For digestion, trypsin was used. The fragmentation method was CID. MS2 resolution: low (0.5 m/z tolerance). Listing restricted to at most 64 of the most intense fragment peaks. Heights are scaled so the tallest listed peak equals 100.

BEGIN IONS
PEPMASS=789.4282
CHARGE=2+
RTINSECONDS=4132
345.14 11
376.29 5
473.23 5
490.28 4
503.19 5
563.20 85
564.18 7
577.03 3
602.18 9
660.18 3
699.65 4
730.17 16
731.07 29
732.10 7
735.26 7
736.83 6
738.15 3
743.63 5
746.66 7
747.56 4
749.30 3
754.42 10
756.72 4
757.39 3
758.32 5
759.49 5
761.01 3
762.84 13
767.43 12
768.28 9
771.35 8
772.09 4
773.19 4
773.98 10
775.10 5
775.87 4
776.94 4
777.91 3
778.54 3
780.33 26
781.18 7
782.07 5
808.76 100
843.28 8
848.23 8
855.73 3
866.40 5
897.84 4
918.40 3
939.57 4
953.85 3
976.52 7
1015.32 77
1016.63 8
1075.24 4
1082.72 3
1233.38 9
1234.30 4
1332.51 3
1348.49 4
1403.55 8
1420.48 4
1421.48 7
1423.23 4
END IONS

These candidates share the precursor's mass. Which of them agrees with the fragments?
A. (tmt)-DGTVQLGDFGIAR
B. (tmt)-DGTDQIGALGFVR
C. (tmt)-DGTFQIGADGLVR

Choose A, (tmt)-DGTVQLGDFGIAR.

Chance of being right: 0.99
Labelled peaks: 345.14 is b1, 503.19 is b3, 563.20 is y5, 564.18 is y5 isotope, 602.18 is b4, 660.18 is y6-18, 730.17 is b5, 735.26 is y7, 780.33 is prec-18^2+, 843.28 is b6, 848.23 is y8, 1015.32 is b8, 1233.38 is y12, 1234.30 is y12 isotope, 1332.51 is b11, 1403.55 is b12